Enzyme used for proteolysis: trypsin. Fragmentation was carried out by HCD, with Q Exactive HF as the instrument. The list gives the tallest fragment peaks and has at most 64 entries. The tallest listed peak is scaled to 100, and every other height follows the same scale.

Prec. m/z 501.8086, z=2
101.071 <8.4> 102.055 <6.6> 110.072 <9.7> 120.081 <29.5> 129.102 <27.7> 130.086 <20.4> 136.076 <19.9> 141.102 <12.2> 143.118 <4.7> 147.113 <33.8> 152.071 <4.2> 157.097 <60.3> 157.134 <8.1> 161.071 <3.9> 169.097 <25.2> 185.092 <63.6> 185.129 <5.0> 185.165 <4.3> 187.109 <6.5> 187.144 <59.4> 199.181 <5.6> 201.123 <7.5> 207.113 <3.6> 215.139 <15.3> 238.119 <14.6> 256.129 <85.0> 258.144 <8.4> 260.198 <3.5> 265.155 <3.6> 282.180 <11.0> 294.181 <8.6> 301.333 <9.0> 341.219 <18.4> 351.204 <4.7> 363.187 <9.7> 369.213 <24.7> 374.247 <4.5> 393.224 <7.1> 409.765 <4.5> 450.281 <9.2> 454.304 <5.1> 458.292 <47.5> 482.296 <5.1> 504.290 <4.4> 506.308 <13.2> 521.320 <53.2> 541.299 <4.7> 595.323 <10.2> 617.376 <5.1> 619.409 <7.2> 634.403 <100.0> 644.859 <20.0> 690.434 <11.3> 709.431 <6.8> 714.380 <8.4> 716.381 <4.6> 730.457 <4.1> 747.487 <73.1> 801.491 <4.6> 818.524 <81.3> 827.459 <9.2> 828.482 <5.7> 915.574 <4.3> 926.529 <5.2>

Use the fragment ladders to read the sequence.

A precursor at m/z 501.8086 with charge 2+ means a neutral mass of 1001.603 Da.

The y ladder begins at 19.018 (water plus a proton) and is read from the C-terminus:
y1 147.113: +128.095 = K
y2 294.181: +147.068 = F
y3 450.281: +156.100 = R
y4 521.320: +71.039 = A
y5 634.403: +113.083 = L/I
y6 747.487: +113.084 = L/I
y7 818.524: +71.037 = A
y8 915.574: +97.050 = P
End of the y ladder to MH+: 87.04 = S

For the b series, read from the N-terminus and start from a proton (1.007):
b2 185.092: +184.085 = possibly P + S (order not shown)
b3 256.129: +71.037 = A
b4 369.213: +113.084 = L/I
b5 482.296: +113.083 = L/I
b7 709.431: +227.135 = possibly A + R, or L/I + N, or Q + V (order not shown)
Delta (MH+ - H2O - last b): 275.17 = possibly F + K (order not shown)

matched_peptide = SPALIARFK; calculated_mass = 1001.602 Da. The masses do not tell L from I, so that choice is not read from the ladders.

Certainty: 99%
Labelled peaks: immonium F at 120.08, y1-H2O at 129.10, y1-NH3 at 130.09, PA-CO internal at 141.10, y1 at 147.11, a2 at 157.10, AL-CO internal at 157.13, PA internal at 169.10, b2 at 185.09, AL internal at 185.13, b3-H2O at 238.12, b3 at 256.13, PAL internal at 282.18, y2 at 294.18, a4 at 341.22, b4-H2O at 351.20, b4 at 369.21, y6^2+ at 374.25, y7^2+ at 409.77, y3 at 450.28, a5 at 454.30, y8^2+ at 458.29, b5 at 482.30, y4-NH3 at 504.29, y4 at 521.32, y5-NH3 at 617.38, y5 at 634.40, b7 at 709.43, y6-NH3 at 730.46, y6 at 747.49, y7-NH3 at 801.49, y7 at 818.52, y8 at 915.57